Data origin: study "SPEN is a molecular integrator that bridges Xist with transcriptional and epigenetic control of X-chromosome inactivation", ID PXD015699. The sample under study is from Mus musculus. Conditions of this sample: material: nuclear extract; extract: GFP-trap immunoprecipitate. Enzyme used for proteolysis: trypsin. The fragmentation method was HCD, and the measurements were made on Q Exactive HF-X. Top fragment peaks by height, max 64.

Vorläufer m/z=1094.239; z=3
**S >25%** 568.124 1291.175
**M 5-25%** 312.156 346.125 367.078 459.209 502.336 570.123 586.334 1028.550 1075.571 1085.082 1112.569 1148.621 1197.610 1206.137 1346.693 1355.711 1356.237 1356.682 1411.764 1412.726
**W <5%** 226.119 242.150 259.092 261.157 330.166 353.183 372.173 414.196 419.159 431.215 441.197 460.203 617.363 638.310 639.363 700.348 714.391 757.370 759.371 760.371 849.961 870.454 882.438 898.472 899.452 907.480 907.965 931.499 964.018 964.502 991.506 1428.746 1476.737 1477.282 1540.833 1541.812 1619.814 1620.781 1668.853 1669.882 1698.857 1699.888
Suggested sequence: LSEELQGLDQLQLDNDVLRQQVEDLKNK [0.90]
Modifications: none; Calculated monoisotopic mass: 3279.6947 Da; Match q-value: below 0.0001; Protein match: Upstream stimulatory factor 1 (Usf1, Q61069); Measured neutral mass: 3279.695 Da; Order taken from the database: L1-E3, L5-Q6, Q10-Q12, N15-E23, L25-K26, N27-K28
Fragment ions:
* 261.157 = y2
* 312.156 = b3-18
* 330.166 = b3
* 346.125 = int. SEE
* 414.196 = int. QGLD
* 431.215 = a4
* 441.197 = b4-18
* 459.209 = b4
* 502.336 = y4
* 617.363 = y5
* 700.348 = b6
* 757.370 = b7
* 849.961 = y14^2+
* 870.454 = b8
* 898.472 = y15-18^2+
* 907.480 = y15^2+
* 964.018 = y16^2+
* 1075.571 = y18-18^2+
* 1148.621 = y19^2+
* 1197.610 = y20-17^2+
* 1206.137 = y20^2+
* 1291.175 = y22^2+
* 1346.693 = y23-17^2+
* 1411.764 = y24^2+